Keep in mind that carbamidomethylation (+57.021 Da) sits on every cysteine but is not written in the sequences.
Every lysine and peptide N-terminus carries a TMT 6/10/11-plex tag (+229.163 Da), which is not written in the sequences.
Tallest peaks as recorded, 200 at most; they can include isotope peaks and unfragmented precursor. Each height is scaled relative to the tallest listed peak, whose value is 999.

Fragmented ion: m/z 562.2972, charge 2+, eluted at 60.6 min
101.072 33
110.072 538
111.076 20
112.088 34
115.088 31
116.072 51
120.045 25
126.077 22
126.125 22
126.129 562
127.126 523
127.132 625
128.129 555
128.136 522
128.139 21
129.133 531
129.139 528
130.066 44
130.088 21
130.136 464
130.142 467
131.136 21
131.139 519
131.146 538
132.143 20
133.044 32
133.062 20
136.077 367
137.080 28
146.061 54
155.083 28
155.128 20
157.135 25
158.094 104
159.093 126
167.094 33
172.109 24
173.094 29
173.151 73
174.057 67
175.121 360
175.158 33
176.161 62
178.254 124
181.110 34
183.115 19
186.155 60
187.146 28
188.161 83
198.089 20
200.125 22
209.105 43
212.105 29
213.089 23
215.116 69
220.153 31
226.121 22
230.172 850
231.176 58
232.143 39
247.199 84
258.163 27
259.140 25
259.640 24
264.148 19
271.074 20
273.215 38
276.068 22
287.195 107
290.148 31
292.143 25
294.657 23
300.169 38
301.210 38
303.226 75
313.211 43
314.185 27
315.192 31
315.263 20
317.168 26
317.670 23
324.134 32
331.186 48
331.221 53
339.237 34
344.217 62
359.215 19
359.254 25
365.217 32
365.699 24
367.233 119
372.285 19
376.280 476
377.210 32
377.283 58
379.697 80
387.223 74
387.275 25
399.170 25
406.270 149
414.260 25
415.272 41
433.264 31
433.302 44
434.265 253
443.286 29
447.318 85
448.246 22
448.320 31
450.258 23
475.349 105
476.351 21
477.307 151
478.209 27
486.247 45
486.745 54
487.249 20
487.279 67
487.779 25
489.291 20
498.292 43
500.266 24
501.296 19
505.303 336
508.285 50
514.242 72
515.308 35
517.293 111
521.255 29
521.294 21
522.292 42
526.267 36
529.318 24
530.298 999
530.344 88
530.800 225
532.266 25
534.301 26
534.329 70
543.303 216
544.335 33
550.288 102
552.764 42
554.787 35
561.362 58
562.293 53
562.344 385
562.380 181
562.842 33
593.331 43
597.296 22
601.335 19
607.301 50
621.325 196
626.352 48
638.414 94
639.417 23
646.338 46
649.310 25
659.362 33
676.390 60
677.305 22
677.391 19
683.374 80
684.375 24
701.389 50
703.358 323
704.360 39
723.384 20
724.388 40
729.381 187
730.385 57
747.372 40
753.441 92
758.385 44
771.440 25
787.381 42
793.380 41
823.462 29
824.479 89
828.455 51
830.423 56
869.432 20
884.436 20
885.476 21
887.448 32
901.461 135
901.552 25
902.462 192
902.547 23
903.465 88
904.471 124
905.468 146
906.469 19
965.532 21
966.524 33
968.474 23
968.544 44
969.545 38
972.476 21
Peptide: TM[+15.9949]EWVGR, 90%
Theoretical neutral mass: 1122.5695 Da
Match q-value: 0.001
Source protein: Radical SAM core domain-containing protein (Dhaf_1335, B8G273)
Protein positions: 169-175
Organism: Desulfitobacterium hafniense
Observed mass: 1122.580 Da
Stretches of unproven order: none
Labelled peaks:
| m/z | ion |
|---|---|
| 112.088 | Imm-R-NH3 |
| 126.125 | reporter |
| 126.129 | reporter |
| 127.126 | reporter |
| 127.132 | reporter |
| 128.129 | reporter |
| 128.136 | reporter |
| 128.139 | reporter |
| 129.133 | reporter |
| 129.139 | reporter |
| 130.136 | reporter |
| 130.142 | reporter |
| 131.136 | reporter |
| 131.139 | reporter |
| 131.146 | reporter |
| 132.143 | reporter isotope |
| 158.094 | y1-NH3 |
| 159.093 | Imm-W |
| 175.121 | y1 |
| 215.116 | y2-NH3 |
| 230.172 | tag ion |
| 231.176 | tag ion isotope |
| 232.143 | y2 |
| 303.226 | a1 |
| 314.185 | y3-NH3 |
| 331.221 | b1 |
| 414.260 | b2-CH4SO |
| 450.258 | a2 |
| 500.266 | y4-NH3 |
| 517.293 | y4 |
| 530.298 | precursor-CH4SO^2 |
| 530.800 | precursor-CH4SO^2 isotope |
| 543.303 | b3-CH4SO |
| 607.301 | b3 |
| 646.338 | y5 |
| 729.381 | b4-CH4SO |
| 730.385 | b4-CH4SO isotope |
| 793.380 | b4 |
| 828.455 | b5-CH4SO |
| 885.476 | b6-CH4SO |

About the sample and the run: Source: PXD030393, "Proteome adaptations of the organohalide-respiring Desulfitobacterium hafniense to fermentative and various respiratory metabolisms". The biological material was derived from Desulfitobacterium hafniense DCB-2. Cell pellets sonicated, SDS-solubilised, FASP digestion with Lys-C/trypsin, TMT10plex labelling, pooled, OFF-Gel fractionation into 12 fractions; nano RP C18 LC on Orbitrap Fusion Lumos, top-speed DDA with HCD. Sample details: strain: DCB-2; material: cells; extract: OFF-Gel peptide fraction; fraction: 07. Proteins were digested with trypsin. These are HCD spectra acquired on Orbitrap Fusion Lumos.